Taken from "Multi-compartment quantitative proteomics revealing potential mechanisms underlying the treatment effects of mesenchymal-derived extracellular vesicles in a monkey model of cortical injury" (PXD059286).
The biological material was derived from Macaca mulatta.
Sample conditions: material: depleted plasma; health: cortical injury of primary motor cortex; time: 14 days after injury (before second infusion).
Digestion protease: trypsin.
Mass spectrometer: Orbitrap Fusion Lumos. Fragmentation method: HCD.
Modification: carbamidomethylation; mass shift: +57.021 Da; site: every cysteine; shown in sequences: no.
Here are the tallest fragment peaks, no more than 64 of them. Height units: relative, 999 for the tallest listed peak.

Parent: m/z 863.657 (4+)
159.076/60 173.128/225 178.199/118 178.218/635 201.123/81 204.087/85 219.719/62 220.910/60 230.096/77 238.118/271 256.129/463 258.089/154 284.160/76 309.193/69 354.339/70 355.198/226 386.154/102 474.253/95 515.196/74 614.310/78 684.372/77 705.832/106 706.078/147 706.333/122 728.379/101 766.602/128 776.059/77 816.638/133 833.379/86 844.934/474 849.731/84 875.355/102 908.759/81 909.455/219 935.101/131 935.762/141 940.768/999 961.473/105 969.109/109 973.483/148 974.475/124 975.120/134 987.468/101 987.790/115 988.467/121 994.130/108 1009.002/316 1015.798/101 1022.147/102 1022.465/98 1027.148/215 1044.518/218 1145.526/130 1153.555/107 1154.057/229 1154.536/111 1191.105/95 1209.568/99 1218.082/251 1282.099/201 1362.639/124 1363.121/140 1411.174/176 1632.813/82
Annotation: 961.473 = y8, 844.934 = y14(2+), 909.455 = y15(2+) +E, 973.483 = y16(2+) +Q, 1009.002 = y17(2+) +A, 1044.518 = y18(2+) +A, 1153.555 = y19(2+) +W[+31.9898], 1218.082 = y20(2+) +E, 1282.099 = y21(2+) +Q, 940.768 = y23(3+) +PC, 1027.148 = y26(3+) +TGT, 474.253 = b5, 1209.568 = y20-NH3(2+), 256.129 = b3-H2O, 355.198 = b4-H2O, 614.310 = b7-H2O, 159.076 = int TG, 173.128 = int TV-CO, 201.123 = int TV, 230.096 = int PC-CO, 258.089 = int PC, 1154.057 = y19(2+) isotope
Candidate sequences:
#1 ATTVTGTPCQEW[+31.9898]AAQEPHSHRIFTPETNPR: 40%
#2 other: 60%
Observed mass: 3450.599 Da